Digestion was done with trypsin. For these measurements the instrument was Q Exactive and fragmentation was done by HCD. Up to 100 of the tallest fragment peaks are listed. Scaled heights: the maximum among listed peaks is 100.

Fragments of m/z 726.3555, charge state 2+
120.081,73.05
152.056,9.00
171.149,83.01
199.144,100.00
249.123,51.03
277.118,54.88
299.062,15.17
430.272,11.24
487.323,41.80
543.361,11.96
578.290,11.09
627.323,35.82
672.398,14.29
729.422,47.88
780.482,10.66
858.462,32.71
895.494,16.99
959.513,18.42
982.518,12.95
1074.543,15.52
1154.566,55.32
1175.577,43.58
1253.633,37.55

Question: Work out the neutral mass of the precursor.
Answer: Using (m/z − 1.00728) × 2, the mass is 1450.696 Da.

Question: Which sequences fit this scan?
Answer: FETDTEGEIAAIR, 99%

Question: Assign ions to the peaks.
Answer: F immonium = 120.081; a2 = 249.123; b2 = 277.118; y4 = 430.272; y5 = 543.361; y6 = 672.398; y7 = 729.422; y8 = 858.462; y9 = 959.513; y10 = 1074.543; y11 = 1175.577

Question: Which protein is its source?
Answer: C-1-tetrahydrofolate synthase, cytoplasmic (ADE3, P07245), residues 771 to 783.